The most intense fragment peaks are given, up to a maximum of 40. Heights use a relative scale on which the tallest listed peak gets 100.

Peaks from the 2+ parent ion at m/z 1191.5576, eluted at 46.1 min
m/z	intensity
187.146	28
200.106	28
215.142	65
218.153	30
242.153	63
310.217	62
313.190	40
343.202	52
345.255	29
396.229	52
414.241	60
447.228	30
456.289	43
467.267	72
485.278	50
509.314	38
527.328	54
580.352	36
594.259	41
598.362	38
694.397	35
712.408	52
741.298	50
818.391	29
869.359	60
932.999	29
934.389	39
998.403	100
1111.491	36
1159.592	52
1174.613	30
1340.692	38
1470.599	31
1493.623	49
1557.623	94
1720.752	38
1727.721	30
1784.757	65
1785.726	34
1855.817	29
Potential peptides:
- ITIQAAGGLSDDEIEQM[Oxidation]M[Oxidation]NDAK [99%]
Mods: oxidation on M17 and oxidation on M18 | Precursor mass error: +11.7 ppm | Bond coverage: 15 of 21 | Residues the ladder does not order: I1-T2, I3-Q4, D11-E13, N19-D20, A21-K22
Annotation: a2 (187.15) | int QA (200.11) | b2 (215.14) | y2 (218.15) | int IQ (242.15) | b3-H2O (310.22) | int IQA (313.19) | int TIQ (343.20) | int TIQA (414.24) | y4 (447.23) | b4 (456.29) | b5-H2O (509.31) | b5 (527.33) | b6-H2O (580.35) | y5 (594.26) | b6 (598.36) | b8-H2O (694.40) | b8 (712.41) | y6 (741.30) | y7 (869.36) | y8 (998.40) | y9 (1111.49) | y12 (1470.60) | y13-CH4SO (1493.62) | y13 (1557.62) | y16-CH4SO (1720.75) | y15 (1727.72) | y16 (1784.76) | y17 (1855.82)

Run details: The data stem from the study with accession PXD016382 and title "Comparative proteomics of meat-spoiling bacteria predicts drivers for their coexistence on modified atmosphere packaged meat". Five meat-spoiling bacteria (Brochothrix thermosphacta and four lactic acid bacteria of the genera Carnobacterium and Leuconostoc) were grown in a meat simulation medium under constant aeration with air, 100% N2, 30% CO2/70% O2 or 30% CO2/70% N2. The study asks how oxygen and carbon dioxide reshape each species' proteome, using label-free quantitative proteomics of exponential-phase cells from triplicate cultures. Peptides were produced with trypsin as the protease. Measured on Q Exactive HF-X (HCD).